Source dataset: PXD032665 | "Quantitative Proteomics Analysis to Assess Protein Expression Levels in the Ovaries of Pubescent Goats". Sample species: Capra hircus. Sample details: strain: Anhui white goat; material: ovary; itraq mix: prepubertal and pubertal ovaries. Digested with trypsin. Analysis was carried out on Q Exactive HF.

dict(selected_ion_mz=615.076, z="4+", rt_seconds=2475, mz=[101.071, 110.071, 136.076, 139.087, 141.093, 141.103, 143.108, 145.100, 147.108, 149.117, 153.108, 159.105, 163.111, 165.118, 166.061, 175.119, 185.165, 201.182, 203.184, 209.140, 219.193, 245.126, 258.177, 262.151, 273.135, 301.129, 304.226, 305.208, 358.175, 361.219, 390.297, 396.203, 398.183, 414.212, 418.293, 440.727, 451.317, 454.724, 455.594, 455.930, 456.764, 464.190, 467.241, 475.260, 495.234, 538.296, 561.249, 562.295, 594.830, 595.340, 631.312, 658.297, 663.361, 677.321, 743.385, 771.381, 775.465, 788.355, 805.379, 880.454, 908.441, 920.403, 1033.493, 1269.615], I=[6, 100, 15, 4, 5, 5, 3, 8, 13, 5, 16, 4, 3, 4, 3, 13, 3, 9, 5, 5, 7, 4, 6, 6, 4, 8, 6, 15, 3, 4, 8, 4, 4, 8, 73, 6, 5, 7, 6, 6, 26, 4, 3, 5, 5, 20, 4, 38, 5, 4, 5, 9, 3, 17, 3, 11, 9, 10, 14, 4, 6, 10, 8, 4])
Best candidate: [iTRAQ8plex]-IPPYHYIHVLDQN[Deamidated]SNVSR [0.99]
PTMs: an iTRAQ 8-plex tag on the N-terminus and deamidation on N13
Molecular formula: C104[13C]7H169N30[15N]O32
Matched intensity: 70%
Species: Capra hircus
Observed mass: 2456.275 Da
Interpreted peaks:
- 101.071: imm. Q
- 110.071: imm. H
- 136.076: imm. Y
- 175.119: y1
- 245.126: y2-NH3
- 262.151: y2
- 273.135: y5-NH3^2+
- 301.129: internal YH
- 358.175: internal PPY
- 361.219: y3
- 390.297: a1
- 398.183: internal PYH
- 414.212: internal HYI
- 418.293: b1
- 456.764: b5^2+
- 464.190: internal YHY
- 475.260: y4
- 495.234: internal PPYH
- 538.296: b6^2+
- 562.295: y5
- 594.830: b7^2+
- 658.297: internal PPYHY
- 663.361: b8^2+
- 677.321: y6
- 771.381: internal PPYHYI
- 775.465: b4
- 788.355: y7-NH3
- 805.379: y7
- 920.403: y8
- 1033.493: y9
- 1269.615: y11